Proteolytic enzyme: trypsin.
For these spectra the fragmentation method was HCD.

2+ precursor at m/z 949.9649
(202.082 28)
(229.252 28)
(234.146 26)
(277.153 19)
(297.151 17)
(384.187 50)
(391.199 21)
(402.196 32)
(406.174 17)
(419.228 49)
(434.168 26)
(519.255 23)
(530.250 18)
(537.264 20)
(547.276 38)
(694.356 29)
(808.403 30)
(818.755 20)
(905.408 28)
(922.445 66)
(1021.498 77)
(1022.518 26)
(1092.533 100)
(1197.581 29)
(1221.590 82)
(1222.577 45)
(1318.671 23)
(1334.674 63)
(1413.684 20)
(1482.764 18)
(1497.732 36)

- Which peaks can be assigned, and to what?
  234.146 → y_2
419.228 → y_4
547.276 → y_5
694.356 → y_6
808.403 → y_7
922.445 → y_8
1021.498 → y_9
1092.533 → y_10
1221.590 → y_11
1334.674 → y_12
1497.732 → y_13
402.196 → b_4
530.250 → y_5-NH3
905.408 → y_8-NH3
297.151 → b_3-H2O
384.187 → b_4-H2O
202.082 → internal SN
277.153 → internal YL

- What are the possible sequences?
  LSNSYLEAVNNFQNASK (0.99)

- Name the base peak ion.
  At m/z 1092.533: y_10, corresponding to the last 10 residues (AVNNFQNASK), charge 1+.